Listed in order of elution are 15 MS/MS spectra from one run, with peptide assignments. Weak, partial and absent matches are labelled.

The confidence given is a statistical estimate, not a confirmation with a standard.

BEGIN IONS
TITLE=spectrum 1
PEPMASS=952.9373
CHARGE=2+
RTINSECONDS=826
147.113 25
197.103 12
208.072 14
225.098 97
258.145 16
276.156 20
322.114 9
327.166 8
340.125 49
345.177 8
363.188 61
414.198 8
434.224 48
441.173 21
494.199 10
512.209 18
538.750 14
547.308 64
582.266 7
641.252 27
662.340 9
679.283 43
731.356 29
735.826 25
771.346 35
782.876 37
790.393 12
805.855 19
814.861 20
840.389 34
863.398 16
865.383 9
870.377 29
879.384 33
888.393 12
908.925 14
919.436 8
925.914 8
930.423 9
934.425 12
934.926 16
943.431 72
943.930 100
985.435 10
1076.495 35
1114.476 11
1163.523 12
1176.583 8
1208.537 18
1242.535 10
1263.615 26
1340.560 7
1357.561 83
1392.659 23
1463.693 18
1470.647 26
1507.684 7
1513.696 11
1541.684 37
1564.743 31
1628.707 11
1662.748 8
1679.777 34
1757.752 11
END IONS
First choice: SHDTAESTREGADIASEK picked at isotope +1 - very strong, 99%
PTMs: none
Theoretical neutral mass: 1902.8555 Da
Intensity explained: 85%
Bond coverage: 15 of 17
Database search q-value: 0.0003
Precursor neutral mass: 1903.860 Da (M+1 peak)
Fragment assignments: prec-NH3 2+ (943.930) | b2 (225.098) | b13 (1357.561) | prec-H2O 2+ (943.431) | y5 (547.308) | y3 (363.188) | b3 (340.125) | y4 (434.224) | b13 2+ (679.283) | b15 (1541.684) | y15 2+ (782.876) | b15 2+ (771.346) | y16 2+ (840.389) | y16 (1679.777) | b17 2+ (879.384) | y15 (1564.743) | b17-H2O 2+ (870.377) | b6 (641.252) | y12 (1263.615) | b14 (1470.647) | y1 (147.113) | b14 2+ (735.826) | y13 (1392.659) | b4 (441.173) | y2 (276.156) | b16 2+ (814.861) | b16-H2O 2+ (805.855) | y14 (1463.693) | b5 (512.209) | y2-H2O (258.145) | y17 2+ (908.925) | y8 (790.393) | a2 (197.103) | b10 (1114.476) | a15 (1513.696) | b16 (1628.707) | b17 (1757.752) | b12 (1242.535) | b9 (985.435) | b5-H2O (494.199) | y6 (662.340) | b3-H2O (322.114) | y16-NH3 (1662.748) | y9 (919.436) | y3-H2O (345.177) | y11 (1176.583)

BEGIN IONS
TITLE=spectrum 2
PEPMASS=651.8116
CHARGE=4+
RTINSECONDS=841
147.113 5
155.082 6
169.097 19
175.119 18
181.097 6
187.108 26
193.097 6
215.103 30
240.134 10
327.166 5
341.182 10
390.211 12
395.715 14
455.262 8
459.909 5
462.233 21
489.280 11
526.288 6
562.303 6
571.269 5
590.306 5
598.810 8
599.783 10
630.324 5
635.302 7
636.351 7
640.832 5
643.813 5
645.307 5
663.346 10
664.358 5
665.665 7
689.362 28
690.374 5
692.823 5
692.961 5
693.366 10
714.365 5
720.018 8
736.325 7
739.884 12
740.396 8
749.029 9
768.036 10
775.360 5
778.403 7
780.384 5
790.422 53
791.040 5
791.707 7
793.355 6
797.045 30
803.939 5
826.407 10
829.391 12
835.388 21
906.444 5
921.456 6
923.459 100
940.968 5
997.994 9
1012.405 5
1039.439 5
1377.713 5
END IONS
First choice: VDSGSYNNC[Carbamidomethyl]KTPTGAKPYTSGKDR picked at isotope +1 - very strong, 98%
PTMs: carbamidomethylation on C9
Theoretical neutral mass: 2602.2082 Da
Intensity explained: 54%
Bond coverage: 16 of 23
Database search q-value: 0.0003
Precursor neutral mass: 2603.217 Da (M+1 peak)
Fragment assignments: y8 (923.459) | y22 3+ (797.045) | b2 (215.103) | y13 2+ (689.362) | a2 (187.108) | y23 3+ (835.388) | y8 2+ (462.233) | y1 (175.119) | y14 2+ (739.884) | y6 (663.346) | y7 (826.407) | y21 3+ (768.036) | y18 2+ (997.994) | y20 3+ (749.029) | internal-PTGAK (455.262) | y19 3+ (720.018) | y18 3+ (665.665) | y17 2+ (940.968) | y15 2+ (803.939) | y11 2+ (590.306) | y13 (1377.713) | internal-PTGA (327.166) | y12 2+ (640.832) | y13 3+ (459.909)

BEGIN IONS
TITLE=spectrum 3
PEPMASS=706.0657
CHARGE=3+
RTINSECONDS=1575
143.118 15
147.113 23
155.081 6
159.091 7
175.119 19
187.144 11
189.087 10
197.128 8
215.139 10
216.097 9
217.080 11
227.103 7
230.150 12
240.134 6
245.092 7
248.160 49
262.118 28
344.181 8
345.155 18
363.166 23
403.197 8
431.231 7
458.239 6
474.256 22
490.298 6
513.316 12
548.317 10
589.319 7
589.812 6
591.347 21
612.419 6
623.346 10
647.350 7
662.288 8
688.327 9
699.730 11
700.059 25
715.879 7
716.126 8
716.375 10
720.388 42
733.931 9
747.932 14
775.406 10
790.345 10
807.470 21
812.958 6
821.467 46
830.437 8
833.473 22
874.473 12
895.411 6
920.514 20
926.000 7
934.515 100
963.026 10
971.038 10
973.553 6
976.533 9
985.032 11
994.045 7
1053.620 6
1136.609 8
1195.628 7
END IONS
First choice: RITIKPQTDRWVFPETK picked at isotope +1 - strong, 90%
PTMs: none
Theoretical neutral mass: 2114.1637 Da
Intensity explained: 51%
Bond coverage: 6 of 16
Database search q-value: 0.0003
Precursor neutral mass: 2115.175 Da (M+1 peak)
Fragment assignments: b15 2+ (934.515) | y2 (248.160) | b13 2+ (821.467) | y6 (720.388) | prec-NH3 3+ (700.059) | y1 (147.113) | y4 (474.256) | b12 2+ (747.932) | y2-H2O (230.150) | b16 2+ (985.032) | prec-H2O 3+ (699.730) | internal-IT-CO (187.144) | internal-TD (217.080) | internal-TD-CO (189.087) | internal-IT (215.139) | y16-H2O 2+ (971.038) | b16-NH3 2+ (976.533) | internal-IT-H2O (197.128) | b15-NH3 2+ (926.000) | immonium W (159.091) | internal-PE (227.103) | b5 (612.419) | b13-NH3 2+ (812.958)

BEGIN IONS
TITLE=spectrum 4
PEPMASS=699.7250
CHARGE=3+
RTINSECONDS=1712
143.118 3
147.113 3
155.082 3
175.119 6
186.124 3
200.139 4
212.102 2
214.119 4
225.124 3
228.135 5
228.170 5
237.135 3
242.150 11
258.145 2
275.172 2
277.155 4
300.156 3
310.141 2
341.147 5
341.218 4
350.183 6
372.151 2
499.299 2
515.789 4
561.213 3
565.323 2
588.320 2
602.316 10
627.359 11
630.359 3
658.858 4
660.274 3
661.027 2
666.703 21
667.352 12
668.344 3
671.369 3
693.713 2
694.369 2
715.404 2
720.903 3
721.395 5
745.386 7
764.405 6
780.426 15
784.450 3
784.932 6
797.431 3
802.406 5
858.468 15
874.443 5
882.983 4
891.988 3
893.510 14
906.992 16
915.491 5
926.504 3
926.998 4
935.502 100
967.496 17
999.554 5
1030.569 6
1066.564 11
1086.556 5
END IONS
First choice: RTQIQPQDVHLIYVTER picked at isotope +1 - strong, 90%
PTMs: none
Theoretical neutral mass: 2095.1174 Da
Intensity explained: 25%
Bond coverage: 8 of 16
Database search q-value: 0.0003
Species: Arabidopsis thaliana
Precursor neutral mass: 2096.153 Da (M+1 peak)
Fragment assignments: b8 (967.496) | y6 (780.426) | y7 (893.510) | b5 (627.359) | b9 (1066.564) | b10 2+ (602.316) | y8 (1030.569) | y1 (175.119) | internal-PQD (341.147) | y8 2+ (515.789) | b11 2+ (658.858) | b12 2+ (715.404) | y9 2+ (565.323) | b4 (499.299)

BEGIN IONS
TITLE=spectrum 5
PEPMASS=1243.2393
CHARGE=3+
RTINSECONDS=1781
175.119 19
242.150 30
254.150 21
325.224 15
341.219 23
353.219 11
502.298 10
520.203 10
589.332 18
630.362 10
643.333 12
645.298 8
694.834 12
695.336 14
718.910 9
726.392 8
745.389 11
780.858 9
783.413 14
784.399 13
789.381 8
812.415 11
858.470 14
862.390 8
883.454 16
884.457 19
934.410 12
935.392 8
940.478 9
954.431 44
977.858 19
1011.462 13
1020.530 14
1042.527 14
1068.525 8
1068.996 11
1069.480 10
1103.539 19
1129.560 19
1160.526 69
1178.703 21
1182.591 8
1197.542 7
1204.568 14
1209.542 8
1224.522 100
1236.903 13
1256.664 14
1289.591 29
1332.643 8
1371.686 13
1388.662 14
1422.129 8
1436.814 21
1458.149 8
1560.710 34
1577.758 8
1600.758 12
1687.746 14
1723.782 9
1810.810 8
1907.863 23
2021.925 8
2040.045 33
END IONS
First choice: VPGVTQTEAGYTQ[Deamidated]GTVDNPSYGDVC[Carbamidomethyl]SGTTGHSEVVR picked at isotope +1 - strong, 90%
PTMs: deamidation on Q13 and carbamidomethylation on C25
Theoretical neutral mass: 3725.6751 Da
Intensity explained: 55%
Bond coverage: 22 of 35
Species: Arabidopsis thaliana
Precursor neutral mass: 3726.696 Da (M+1 peak)
Fragment assignments: y22-NH3 2+ (1160.526) | y18 2+ (954.431) | y15 (1560.710) | y12 (1289.591) | y18 (1907.863) | b3 (254.150) | b11 (1103.539) | y11 (1129.560) | y1 (175.119) | y8 (884.457) | y5 (589.332) | b9 (883.454) | a4 (325.224) | y32 2+ (1687.746) | y7 (783.413) | y13 (1388.662) | y10 (1042.527) | y13 2+ iso1 (695.336) | prec-H2O 3+ (1236.903) | y19 2+ (1011.462) | y13 2+ (694.834) | b8 (812.415) | b4 (353.219) | y4 (502.298) | internal-PSYGD (520.203) | b10 (940.478) | y15 2+ (780.858) | y16 (1723.782) | y12 2+ (645.298) | y19 (2021.925) | y28 2+ (1458.149) | y17 (1810.810) | y16 2+ (862.390) | y6 (726.392) | y23 2+ (1197.542)

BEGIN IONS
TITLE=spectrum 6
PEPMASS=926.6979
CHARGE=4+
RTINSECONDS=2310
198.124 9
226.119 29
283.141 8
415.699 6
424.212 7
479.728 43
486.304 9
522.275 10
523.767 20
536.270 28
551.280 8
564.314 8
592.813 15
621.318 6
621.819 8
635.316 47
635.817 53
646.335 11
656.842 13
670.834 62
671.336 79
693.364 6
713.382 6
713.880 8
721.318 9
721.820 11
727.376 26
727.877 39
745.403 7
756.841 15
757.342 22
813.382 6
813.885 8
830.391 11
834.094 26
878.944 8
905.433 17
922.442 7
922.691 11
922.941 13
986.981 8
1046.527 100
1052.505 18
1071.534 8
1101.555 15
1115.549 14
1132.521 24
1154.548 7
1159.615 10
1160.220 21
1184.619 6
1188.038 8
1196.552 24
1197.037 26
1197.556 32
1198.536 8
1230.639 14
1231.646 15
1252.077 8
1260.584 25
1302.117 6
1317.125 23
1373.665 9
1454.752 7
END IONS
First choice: IGDTAGTIDNIIQC[Carbamidomethyl]KLYRPGSGGMSNEMYN[Deamidated]TVAR - very weak, 25% or IGDTAGTIDNIIQC[Carbamidomethyl]KLYRPGSGGMSN[Deamidated]EMYNTVAR - very weak, 20% or something else - weak, 55%
Precursor neutral mass: 3702.762 Da
Fragment assignments (top candidate): y33 3+ (1197.556) | y22 2+ (1260.584) | y21 2+ (1196.552) | y23 2+ (1317.125) | prec-NH3 4+ iso2 (922.941) | prec-NH3 4+ iso1 (922.691) | y24 2+ (1373.665) | y22-NH3 2+ (1252.077) | y21-NH3 2+ (1188.038) | b11 (1071.534) | prec-NH3 4+ (922.442) | b12 (1184.619)

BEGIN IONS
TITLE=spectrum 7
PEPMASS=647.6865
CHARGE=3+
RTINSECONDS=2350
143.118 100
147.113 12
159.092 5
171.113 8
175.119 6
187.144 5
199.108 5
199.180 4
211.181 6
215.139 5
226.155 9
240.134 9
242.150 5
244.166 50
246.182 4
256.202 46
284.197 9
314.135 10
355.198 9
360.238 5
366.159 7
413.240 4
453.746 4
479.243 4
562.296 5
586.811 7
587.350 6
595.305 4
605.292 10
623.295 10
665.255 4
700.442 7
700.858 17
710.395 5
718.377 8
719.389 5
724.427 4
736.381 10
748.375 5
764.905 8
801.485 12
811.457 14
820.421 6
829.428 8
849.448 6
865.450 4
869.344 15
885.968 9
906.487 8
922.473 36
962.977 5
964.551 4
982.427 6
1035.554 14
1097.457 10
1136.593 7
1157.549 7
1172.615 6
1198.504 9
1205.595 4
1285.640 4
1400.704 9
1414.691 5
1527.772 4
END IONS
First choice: [Carbamidomethyl]-IIEKPMHIGFLTMEPK - strong, 85% or something else - very weak, 15%
PTMs: carbamidomethylation on the N-terminus
Theoretical neutral mass: 1940.0264 Da
Intensity explained: 66%
Bond coverage: 12 of 15
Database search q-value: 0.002
Precursor neutral mass: 1940.038 Da
Fragment assignments: a1 (143.118) | y2 (244.166) | a2 (256.202) | y8 (922.473) | y12 2+ (700.858) | y9 (1035.554) | y1 (147.113) | y5 (605.292) | y3-H2O (355.198) | y2-H2O (226.155) | b2 (284.197) | y15 2+ (885.968) | y12 (1400.704) | b7 (906.487) | b1 (171.113) | y14 2+ (829.428) | y6 (718.377) | y13 2+ (764.905) | y10 2+ (586.811) | internal-PMH (366.159) | y10 (1172.615) | y14-H2O 2+ (820.421) | b14 2+ (849.448) | b12-H2O 2+ (710.395) | internal-LT-CO (187.144) | internal-LT (215.139) | internal-PMHI (479.243) | y11-H2O (1285.640) | y7 (865.450) | b3 (413.240) | b7 2+ (453.746)

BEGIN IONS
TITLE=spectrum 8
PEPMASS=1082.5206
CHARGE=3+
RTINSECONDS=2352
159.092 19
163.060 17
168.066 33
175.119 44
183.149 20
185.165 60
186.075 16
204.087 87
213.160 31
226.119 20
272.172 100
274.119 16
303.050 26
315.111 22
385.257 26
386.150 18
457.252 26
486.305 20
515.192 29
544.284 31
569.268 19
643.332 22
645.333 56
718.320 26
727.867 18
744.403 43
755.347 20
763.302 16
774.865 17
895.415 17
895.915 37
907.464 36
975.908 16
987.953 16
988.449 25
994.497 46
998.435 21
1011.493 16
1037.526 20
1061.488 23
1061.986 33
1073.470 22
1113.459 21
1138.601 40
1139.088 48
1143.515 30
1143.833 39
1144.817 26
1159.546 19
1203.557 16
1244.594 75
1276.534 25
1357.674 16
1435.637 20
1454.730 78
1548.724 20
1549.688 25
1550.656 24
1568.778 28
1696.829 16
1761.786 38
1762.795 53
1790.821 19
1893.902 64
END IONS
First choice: LKEHETC[Carbamidomethyl]LC[Carbamidomethyl]TYIQNPLYSSYVTSPNAR picked at isotope +1 - very strong, 99%
PTMs: carbamidomethylation on C7 and carbamidomethylation on C9
Theoretical neutral mass: 3243.5329 Da
Intensity explained: 35%
Bond coverage: 15 of 26
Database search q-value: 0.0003
Precursor neutral mass: 3244.540 Da (M+1 peak)
Fragment assignments: y13 (1454.730) | y11 (1244.594) | y6 (645.333) | y9 (994.497) | y1 (175.119) | y7 (744.403) | b14 2+ (895.915) | y8 (907.464) | y5 (544.284) | y14 (1568.778) | y4 (457.252) | b11 2+ (718.320) | b12 (1548.724) | b11 (1435.637) | y18 2+ (1037.526) | b14 (1790.821) | y13 2+ (727.867) | b12 2+ (774.865) | b8 (1011.493) | y15 (1696.829) | y12 (1357.674)

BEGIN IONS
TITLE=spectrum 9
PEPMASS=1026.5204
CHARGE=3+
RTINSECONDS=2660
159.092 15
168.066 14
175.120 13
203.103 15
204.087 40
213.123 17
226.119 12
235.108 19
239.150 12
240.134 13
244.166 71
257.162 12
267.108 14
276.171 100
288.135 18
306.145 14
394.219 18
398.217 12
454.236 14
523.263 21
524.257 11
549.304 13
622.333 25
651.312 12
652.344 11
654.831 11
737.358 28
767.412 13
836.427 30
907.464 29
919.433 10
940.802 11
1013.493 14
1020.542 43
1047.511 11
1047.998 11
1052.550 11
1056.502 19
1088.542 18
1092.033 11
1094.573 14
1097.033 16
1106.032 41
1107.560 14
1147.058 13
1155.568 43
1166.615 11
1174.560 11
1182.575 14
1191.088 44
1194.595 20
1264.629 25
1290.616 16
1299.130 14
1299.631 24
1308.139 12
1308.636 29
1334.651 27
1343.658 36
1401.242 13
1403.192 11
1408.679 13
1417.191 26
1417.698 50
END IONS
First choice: KQHEVDVAISNSFGFGGHNSVVAFSAFKP picked at isotope +1 - very strong, 99%
PTMs: none
Theoretical neutral mass: 3075.5203 Da
Intensity explained: 74%
Bond coverage: 19 of 28
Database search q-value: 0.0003
Precursor neutral mass: 3076.539 Da (M+1 peak)
Fragment assignments: internal-FK (276.171) | y2 (244.166) | b27 2+ iso1 (1417.698) | b23 2+ (1191.088) | b9 (1020.542) | b22 2+ (1155.568) | b21 2+ (1106.032) | b26 2+ (1343.658) | b7 (836.427) | b8 (907.464) | b25 2+ iso1 (1308.636) | b6 (737.358) | b26-H2O 2+ (1334.651) | b27 2+ (1417.191) | b24 2+ (1264.629) | b5 (622.333) | b25-NH3 2+ (1299.631) | b4 (523.263) | internal-SF (235.108) | b20 2+ (1056.502) | b3 (394.219) | internal-AFS-H2O (288.135) | b21-H2O 2+ (1097.033) | internal-HE (267.108) | b8 2+ (454.236) | internal-AFS (306.145) | b25-H2O 2+ (1299.130) | b23-NH3 2+ (1182.575) | y5 (549.304) | b27-NH3 2+ (1408.679) | b2-NH3 (240.134) | b22-NH3 2+ (1147.058) | y7 (767.412) | b2 (257.162) | b2-H2O (239.150) | b25 2+ (1308.139) | y11 (1166.615) | y12 2+ (652.344) | b12 2+ (654.831) | y27 3+ (940.802)

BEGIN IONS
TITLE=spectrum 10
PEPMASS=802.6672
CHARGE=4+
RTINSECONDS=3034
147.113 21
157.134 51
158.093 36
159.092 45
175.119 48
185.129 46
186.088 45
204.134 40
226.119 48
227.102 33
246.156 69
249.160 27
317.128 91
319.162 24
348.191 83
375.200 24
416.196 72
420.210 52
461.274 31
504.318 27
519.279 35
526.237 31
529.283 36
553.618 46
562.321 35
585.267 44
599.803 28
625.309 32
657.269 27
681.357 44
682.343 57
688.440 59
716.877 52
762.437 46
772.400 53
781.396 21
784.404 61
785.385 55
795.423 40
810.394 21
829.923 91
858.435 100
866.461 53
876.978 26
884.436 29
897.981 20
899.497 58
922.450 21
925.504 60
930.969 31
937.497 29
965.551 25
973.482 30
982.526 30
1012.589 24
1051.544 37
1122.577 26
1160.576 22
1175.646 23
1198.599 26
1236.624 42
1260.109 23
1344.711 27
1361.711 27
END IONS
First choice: LAYIKVPSLEDDFGPEAGEYLHTVTLGSGK picked at isotope +1 - very strong, 99%
PTMs: none
Theoretical neutral mass: 3205.6183 Da
Intensity explained: 38%
Bond coverage: 17 of 29
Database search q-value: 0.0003
Precursor neutral mass: 3206.640 Da (M+1 peak)
Fragment assignments: y17 2+ (858.435) | y16 2+ (829.923) | b3 (348.191) | b6 (688.440) | y9 (899.497) | y14 2+ (716.877) | a2 (157.134) | y8 (762.437) | b2 (185.129) | y16 3+ (553.618) | y13 2+ (681.357) | y2 (204.134) | y6 (562.321) | b4 (461.274) | y13 (1361.711) | b12 (1344.711) | internal-PSLEDD (657.269) | internal-YIKV (504.318) | y10 (1012.589) | y24 2+ (1260.109) | y11 (1175.646) | y1 (147.113) | y15 2+ (781.396)

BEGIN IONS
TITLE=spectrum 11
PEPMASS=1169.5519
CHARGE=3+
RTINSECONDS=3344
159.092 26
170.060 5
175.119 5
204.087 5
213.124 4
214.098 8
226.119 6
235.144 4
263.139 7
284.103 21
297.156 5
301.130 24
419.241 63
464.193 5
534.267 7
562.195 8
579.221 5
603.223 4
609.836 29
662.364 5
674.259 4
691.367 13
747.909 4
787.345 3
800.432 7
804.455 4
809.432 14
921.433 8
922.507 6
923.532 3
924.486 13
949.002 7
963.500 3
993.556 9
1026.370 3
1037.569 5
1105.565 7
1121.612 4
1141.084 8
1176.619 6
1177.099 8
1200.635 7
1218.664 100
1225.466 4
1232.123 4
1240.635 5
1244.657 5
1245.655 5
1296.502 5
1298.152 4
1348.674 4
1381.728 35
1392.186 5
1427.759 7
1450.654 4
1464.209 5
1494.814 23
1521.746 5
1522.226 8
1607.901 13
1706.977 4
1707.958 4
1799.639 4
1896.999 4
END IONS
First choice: WNYDGSSTDQAAGDDSEVILYPQAIFKDPFR picked at isotope +1 - very strong, 99%
PTMs: none
Theoretical neutral mass: 3504.6110 Da
Intensity explained: 76%
Bond coverage: 22 of 30
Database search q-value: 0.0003
Precursor neutral mass: 3505.634 Da (M+1 peak)
Fragment assignments: y10 (1218.664) | y3 (419.241) | y11 (1381.728) | y10 2+ (609.836) | immonium W (159.092) | b2 (301.130) | y12 (1494.814) | b2-NH3 (284.103) | y6 (809.432) | y13 (1607.901) | y11 2+ (691.367) | y8 (993.556) | y20 2+ (1141.084) | b4-NH3 (562.195) | y19 2+ (1105.565) | y4 (534.267) | internal-PQ (226.119) | y7 (922.507) | y27 2+ (1464.209) | y1 (175.119) | internal-PQA (297.156) | b3 (464.193) | y25 2+ (1392.186) | b4 (579.221) | y5 (662.364) | y22 2+ (1240.635) | b12 (1296.502) | b11 (1225.466) | y24 2+ (1348.674) | y13 2+ (804.455) | y12 2+ (747.909) | y22-NH3 2+ (1232.123) | y9 (1121.612) | y23 2+ (1298.152) | y14 (1706.977) | b9 (1026.370)

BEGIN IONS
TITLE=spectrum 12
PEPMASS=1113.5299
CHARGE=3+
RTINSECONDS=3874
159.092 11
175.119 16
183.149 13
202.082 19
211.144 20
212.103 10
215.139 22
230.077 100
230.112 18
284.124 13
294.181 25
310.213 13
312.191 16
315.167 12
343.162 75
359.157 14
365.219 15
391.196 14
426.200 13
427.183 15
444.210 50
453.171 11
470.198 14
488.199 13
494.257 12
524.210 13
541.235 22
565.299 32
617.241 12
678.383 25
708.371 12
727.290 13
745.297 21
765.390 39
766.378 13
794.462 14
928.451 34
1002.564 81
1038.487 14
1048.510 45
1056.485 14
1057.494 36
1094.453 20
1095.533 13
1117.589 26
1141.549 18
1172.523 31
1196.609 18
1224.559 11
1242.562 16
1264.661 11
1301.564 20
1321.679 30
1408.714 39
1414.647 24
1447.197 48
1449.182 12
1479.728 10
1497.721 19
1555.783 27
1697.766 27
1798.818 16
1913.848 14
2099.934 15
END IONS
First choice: NDITPLVTVFHWDTPADLEDEYGGFLSER picked at isotope +2 - very strong, 99%
PTMs: none
Theoretical neutral mass: 3335.5623 Da
Intensity explained: 52%
Bond coverage: 16 of 28
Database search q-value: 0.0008
Precursor neutral mass: 3337.568 Da (M+2 peak)
Fragment assignments: b2 (230.077) | b3 (343.162) | b4 (444.210) | y25 2+ (1447.197) | y7 (765.390) | y9 (1057.494) | y8 (928.451) | y10 (1172.523) | y15 (1697.766) | y12 (1414.647) | internal-IT (215.139) | internal-PL (211.144) | y11 (1301.564) | y26 2+ (1497.721) | a2 (202.082) | y16 (1798.818) | y1 (175.119) | internal-ITP (312.191) | y18 (2099.934) | b4-NH3 (427.183) | y17 (1913.848) | y3 (391.196) | internal-PAD (284.124) | internal-PL-CO (183.149) | internal-PLV (310.213) | b4-H2O (426.200) | a3 (315.167) | y6 (708.371) | immonium W (159.092)
Probably co-isolated: TQEEEQPLTWPSGNNAFSGFDPNIIAEAFK/3 at m/z 1113.19, with b2 (230.112) | y2 (294.181) | b3 (359.157) | y3 (365.219) | b4 (488.199) | y5 (565.299) | b5 (617.241) | y6 (678.383) | b6 (745.297) | y9 (1002.564) | b9 (1056.485) | y10 (1117.589) | b10 (1242.562) | y11 (1264.661) | y12 (1321.679) | y13 (1408.714) | y14 (1555.783)

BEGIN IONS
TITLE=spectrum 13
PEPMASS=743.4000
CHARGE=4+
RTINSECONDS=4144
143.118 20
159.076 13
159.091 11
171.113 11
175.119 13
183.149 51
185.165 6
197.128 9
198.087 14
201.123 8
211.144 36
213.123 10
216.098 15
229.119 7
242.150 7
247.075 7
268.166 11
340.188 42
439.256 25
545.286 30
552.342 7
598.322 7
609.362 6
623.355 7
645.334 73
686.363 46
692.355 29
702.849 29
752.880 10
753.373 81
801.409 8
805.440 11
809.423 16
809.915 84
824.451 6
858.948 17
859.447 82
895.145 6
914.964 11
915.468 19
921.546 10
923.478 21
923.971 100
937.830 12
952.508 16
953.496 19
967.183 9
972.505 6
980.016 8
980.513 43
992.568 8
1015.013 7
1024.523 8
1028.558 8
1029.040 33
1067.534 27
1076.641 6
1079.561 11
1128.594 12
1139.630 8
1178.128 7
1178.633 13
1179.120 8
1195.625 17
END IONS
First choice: ASGASQLVVKDLTEEFVKDFIFPC[Carbamidomethyl]LR picked at isotope +1 - very strong, 98%
PTMs: carbamidomethylation on C24
Theoretical neutral mass: 2968.5368 Da
Intensity explained: 19%
Bond coverage: 13 of 25
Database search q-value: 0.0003
Precursor neutral mass: 2969.571 Da (M+1 peak)
Fragment assignments: y4 (545.286) | y5 (692.355) | y8 (1067.534) | y9 (1195.625) | y7 (952.508) | b3 (216.098) | b3-H2O (198.087) | y1 (175.119) | b2 (159.076) | y19 2+ iso1 (1178.633) | y24 3+ (937.830) | y18 2+ (1128.594) | y6 (805.440) | y16 2+ (1015.013) | y9 2+ (598.322) | y19 2+ (1178.128) | y22 3+ (895.145)

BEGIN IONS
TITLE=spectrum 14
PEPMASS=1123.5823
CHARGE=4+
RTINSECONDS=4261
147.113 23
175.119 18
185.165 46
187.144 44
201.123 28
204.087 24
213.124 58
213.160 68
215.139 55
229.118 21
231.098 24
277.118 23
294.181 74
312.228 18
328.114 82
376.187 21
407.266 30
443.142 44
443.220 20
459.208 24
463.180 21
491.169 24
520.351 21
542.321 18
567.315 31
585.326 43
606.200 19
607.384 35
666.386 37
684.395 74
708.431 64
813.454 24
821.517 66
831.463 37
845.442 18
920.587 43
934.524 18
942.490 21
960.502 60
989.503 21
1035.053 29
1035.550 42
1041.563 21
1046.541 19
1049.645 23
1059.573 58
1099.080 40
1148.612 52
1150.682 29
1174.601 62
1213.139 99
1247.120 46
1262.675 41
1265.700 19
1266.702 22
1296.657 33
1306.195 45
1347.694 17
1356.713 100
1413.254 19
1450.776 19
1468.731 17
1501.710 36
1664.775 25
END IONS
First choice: TLLGAEVFEVDPDDYITSVEVQSDRIFGQDTEVITSLIFK picked at isotope +2 - very strong, 99%
PTMs: none
Theoretical neutral mass: 4488.2476 Da
Intensity explained: 80%
Bond coverage: 27 of 39
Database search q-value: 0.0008
Precursor neutral mass: 4490.300 Da (M+2 peak)
Fragment assignments: y24 2+ (1356.713) | y21 2+ (1213.139) | internal-DPD (328.114) | y2 (294.181) | b7 (684.395) | internal-VI (213.160) | y7 (821.517) | y6 (708.431) | b11 (1174.601) | b9 (960.502) | b10 (1059.573) | b2 (215.139) | y20 2+ (1148.612) | internal-VI-CO (185.165) | y23 2+ (1306.195) | internal-DPDD (443.142) | a2 (187.144) | y8 (920.587) | b6 (585.326) | y18 2+ iso1 (1035.550) | y22 2+ (1262.675) | y19 2+ (1099.080) | b8 (831.463) | b7-H2O (666.386) | b14 (1501.710) | y5 (607.384) | b6-H2O (567.315) | y3 (407.266) | y10 (1150.682) | y18 2+ (1035.053) | internal-SL (201.123) | b15 (1664.775) | b8-H2O (813.454) | internal-TE (231.098) | internal-FE (277.118) | y1 (147.113) | y11 iso1 (1266.702) | b10-H2O (1041.563) | internal-EV (229.118) | internal-EVF (376.187) | y4 (520.351) | y11 (1265.700) | y13 (1450.776) | y25 2+ (1413.254) | y24-H2O 2+ (1347.694)

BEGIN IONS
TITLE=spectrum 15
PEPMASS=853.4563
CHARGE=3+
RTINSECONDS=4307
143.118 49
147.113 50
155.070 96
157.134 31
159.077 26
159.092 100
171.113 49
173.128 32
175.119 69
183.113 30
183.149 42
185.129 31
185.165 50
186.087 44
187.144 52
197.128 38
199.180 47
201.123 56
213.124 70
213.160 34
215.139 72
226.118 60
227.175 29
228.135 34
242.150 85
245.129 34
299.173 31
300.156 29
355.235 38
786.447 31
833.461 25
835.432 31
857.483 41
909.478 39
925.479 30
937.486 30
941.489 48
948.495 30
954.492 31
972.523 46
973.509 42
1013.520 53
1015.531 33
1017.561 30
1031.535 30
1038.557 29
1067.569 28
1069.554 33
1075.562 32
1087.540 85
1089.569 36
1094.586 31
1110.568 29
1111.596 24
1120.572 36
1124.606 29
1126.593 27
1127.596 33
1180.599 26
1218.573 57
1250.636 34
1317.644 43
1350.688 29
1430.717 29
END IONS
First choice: TLLELSGNNAIIVMDDADIQLAAR picked at isotope +2 - strong, 85% or something else - very weak, 15%
PTMs: none
Theoretical neutral mass: 2555.3265 Da
Intensity explained: 33%
Bond coverage: 10 of 23
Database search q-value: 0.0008
Species: Arabidopsis thaliana
Precursor neutral mass: 2557.347 Da (M+2 peak)
Fragment assignments: y10 (1087.540) | b2 (215.139) | y1 (175.119) | y11 (1218.573) | b10 (1013.520) | a2 (187.144) | y18-H2O 2+ (941.489) | y9 (972.523) | y12 (1317.644) | y8 (857.483) | internal-IQL (355.235) | b2-H2O (197.128) | b11 iso1 (1127.596) | y7 (786.447) | y9-H2O (954.492) | internal-NAI (299.173) | b9-NH3 (925.479) | internal-ADI (300.156) | y13 (1430.717) | b11 (1126.593)

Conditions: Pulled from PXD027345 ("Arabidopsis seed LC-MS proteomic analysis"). Sample organism: Arabidopsis thaliana. The study follows total protein levels in Arabidopsis seeds at five physiological stages of germination: dry seed and 6, 26, 48 and 72 hours after imbibition, each in three biological replicates. The proteome was compared with total and polysome-associated mRNA from the same extracts to test whether changes in polysome association precede changes in protein abundance. Sample details: strain: Columbia-0; material: germinating seeds; genotype: wild type; extract: total protein, chloroform/methanol precipitation, tryptic digest. Proteolysis was carried out with trypsin. Spectra were recorded on Q Exactive HF using HCD fragmentation.